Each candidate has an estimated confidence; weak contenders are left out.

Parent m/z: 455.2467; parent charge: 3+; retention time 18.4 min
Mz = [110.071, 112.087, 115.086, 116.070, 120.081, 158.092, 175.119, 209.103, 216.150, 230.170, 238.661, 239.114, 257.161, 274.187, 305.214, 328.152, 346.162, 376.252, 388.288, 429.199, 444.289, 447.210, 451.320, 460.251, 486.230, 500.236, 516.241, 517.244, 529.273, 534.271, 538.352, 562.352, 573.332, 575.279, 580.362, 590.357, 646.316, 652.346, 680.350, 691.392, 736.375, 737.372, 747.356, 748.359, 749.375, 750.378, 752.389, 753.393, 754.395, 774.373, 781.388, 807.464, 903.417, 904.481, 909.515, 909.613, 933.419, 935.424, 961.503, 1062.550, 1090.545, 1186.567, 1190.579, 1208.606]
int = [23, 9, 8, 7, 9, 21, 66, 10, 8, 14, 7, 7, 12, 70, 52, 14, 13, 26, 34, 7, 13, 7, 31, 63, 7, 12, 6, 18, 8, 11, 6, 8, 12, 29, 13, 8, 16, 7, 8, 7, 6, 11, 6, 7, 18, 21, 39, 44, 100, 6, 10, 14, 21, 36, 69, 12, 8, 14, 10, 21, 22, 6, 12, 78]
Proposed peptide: [TMTpro]-REQAN[Deamidated]GEVR
ID confidence: 99%
Modifications: a TMTpro tag on the N-terminus and deamidation on N5; Elemental formula: C49[13C]7H95N17[15N]2O20; Precursor error: +0.5 ppm; Share of listed intensity explained: 36%; Bond coverage: 8 of 8
Marked peaks: Imm-R-17 = 112.087, y1-17 = 158.092, y1 = 175.119, y2-17 = 257.161, y2 = 274.187, cleaved tag = 305.214, y4 = 460.251, b2-17 = 573.332, y5 = 575.279, b2 = 590.357, y6 = 646.316, y7 = 774.373, y8 = 903.417, b5 = 904.481, b6 = 961.503, a7 = 1062.550, b7 = 1090.545

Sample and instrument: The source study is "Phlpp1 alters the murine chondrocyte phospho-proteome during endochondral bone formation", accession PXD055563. The sample was obtained from Mus musculus. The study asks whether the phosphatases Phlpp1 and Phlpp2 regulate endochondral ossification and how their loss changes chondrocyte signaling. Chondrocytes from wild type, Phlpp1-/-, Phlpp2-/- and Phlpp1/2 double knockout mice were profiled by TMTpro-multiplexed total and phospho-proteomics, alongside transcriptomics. Experimental condition: material: chondrocytes; extract: total protein (unenriched); fraction: 07. The digesting enzyme was trypsin. Spectra were acquired on Orbitrap Fusion Lumos.